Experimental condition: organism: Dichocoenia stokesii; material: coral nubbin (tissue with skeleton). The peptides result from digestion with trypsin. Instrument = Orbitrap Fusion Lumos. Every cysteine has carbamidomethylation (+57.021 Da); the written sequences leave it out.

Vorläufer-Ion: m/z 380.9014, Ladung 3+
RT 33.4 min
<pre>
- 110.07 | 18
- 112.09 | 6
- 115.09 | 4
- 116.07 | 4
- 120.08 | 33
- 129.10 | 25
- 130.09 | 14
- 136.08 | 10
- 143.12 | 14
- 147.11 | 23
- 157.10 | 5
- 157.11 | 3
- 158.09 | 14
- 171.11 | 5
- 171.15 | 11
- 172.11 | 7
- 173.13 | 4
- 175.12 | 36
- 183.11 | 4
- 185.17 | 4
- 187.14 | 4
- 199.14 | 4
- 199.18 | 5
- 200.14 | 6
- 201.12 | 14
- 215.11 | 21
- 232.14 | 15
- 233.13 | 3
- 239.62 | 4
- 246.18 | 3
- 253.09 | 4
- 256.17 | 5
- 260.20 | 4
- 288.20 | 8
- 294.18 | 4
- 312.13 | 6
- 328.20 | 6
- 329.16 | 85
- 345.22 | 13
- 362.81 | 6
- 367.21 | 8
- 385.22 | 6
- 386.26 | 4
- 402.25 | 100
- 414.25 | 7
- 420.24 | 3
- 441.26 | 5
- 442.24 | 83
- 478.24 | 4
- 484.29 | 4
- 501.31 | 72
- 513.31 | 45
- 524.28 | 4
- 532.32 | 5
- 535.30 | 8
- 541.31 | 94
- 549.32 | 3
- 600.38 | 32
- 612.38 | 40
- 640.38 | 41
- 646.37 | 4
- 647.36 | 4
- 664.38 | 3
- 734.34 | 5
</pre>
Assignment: RGDIVVVGIGR
P(correct): 99%
Chemical formula: C49H89N17O14
Precursor error: +4.3 ppm
Matched intensity: 76%
Cleavages seen: 8 of 10
Fragment annotation: 112.09 (Imm-R-NH3), 129.10 (int VG-CO), 143.12 (int GI-CO), 157.10 (int VG), 157.11 (y1-H2O), 158.09 (y1-NH3), 171.11 (int GI), 171.15 (int VV-CO), 175.12 (y1), 199.14 (int VV), 215.11 (y2-NH3), 232.14 (y2), 256.17 (int VVG), 312.13 (b3-NH3), 328.20 (y3-NH3), 329.16 (b3), 345.22 (y3), 385.22 (y4-NH3), 402.25 (y4), 414.25 (a4), 442.24 (b4), 484.29 (y5-NH3), 501.31 (y5), 513.31 (a5), 524.28 (b5-NH3), 541.31 (b5), 600.38 (y6), 612.38 (a6), 640.38 (b6)